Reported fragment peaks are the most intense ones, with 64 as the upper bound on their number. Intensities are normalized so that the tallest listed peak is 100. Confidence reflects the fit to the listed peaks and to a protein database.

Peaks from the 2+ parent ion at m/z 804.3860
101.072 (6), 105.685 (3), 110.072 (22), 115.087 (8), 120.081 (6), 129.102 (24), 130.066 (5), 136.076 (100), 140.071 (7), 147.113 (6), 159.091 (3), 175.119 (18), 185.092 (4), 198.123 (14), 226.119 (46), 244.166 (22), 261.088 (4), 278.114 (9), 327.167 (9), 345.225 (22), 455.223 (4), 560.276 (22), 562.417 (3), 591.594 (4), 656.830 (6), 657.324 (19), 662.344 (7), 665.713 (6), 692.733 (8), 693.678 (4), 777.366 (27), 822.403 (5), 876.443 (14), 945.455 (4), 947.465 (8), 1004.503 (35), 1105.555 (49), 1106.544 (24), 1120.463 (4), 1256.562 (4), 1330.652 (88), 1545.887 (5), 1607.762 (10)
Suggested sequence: YNPQTGAVDTTDLGR [firm, 99%]
Molecular formula: C67H106N20O26
Calculated monoisotopic mass: 1606.7587 Da
Mass error: -0.8 ppm
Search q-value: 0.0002
Taxon: Trypanosoma brucei
Precursor neutral mass: 1606.757 Da
Stretches of unproven order: Y1-N2, P3-Q4, T10-D12, L13-G14
Matched peaks: 175.119 -> y1, 345.225 -> y3, 662.344 -> y6, 777.366 -> y7, 876.443 -> y8, 947.465 -> y9, 1004.503 -> y10, 1105.555 -> y11, 1330.652 -> y13, 278.114 -> b2, 656.830 -> y13-18^2, 657.324 -> y13-17^2, 261.088 -> b2-17, 1607.762 -> precursor, 198.123 -> PQ-28 internal, 226.119 -> PQ internal, 327.167 -> PQT internal, 455.223 -> PQTGA internal, 101.072 -> Imm-Q, 136.076 -> Imm-Y

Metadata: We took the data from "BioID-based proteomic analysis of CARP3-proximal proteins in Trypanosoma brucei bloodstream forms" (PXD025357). Organism(s): Trypanosoma brucei. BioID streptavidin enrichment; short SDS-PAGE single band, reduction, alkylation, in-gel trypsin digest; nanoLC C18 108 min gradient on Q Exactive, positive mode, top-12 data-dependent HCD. Recorded for this sample: material: cells; time: bloodstream form. Protease for the digest: trypsin. Data were collected on Q Exactive. Fragments with a clear isotope pattern were recalculated as singly charged ions.